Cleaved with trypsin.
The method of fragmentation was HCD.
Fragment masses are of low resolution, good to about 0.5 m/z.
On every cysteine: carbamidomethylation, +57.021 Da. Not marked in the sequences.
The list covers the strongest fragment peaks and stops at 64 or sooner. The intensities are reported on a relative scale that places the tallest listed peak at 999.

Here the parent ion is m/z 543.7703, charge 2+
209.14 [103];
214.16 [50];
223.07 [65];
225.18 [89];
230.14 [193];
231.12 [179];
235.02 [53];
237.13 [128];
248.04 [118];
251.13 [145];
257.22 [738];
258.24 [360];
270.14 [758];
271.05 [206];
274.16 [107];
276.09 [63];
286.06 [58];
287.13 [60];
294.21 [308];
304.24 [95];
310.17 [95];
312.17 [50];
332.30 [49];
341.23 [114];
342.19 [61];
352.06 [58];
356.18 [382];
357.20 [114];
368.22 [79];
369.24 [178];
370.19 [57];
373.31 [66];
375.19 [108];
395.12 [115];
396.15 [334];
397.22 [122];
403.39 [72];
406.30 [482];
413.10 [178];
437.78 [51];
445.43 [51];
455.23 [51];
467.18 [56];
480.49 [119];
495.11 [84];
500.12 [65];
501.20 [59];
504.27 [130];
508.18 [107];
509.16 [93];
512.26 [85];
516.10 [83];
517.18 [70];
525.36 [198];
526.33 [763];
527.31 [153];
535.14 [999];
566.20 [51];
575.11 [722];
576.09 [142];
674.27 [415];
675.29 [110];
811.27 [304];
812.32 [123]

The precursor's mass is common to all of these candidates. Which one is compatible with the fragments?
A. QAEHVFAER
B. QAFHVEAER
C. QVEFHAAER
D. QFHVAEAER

Answer: D

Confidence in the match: 0.99
Peak labels:
248.04 → a2
276.09 → b2
286.06 → y2-H2O
287.13 → y2-NH3
304.24 → y2
375.19 → y3
395.12 → b3-H2O
396.15 → b3-NH3
397.22 → b3-NH3 isotope
406.30 → y7^2
413.10 → b3
495.11 → b4-NH3
504.27 → y4
512.26 → b4
566.20 → b5-NH3
575.11 → y5
576.09 → y5 isotope
674.27 → y6
675.29 → y6 isotope
811.27 → y7
812.32 → y7 isotope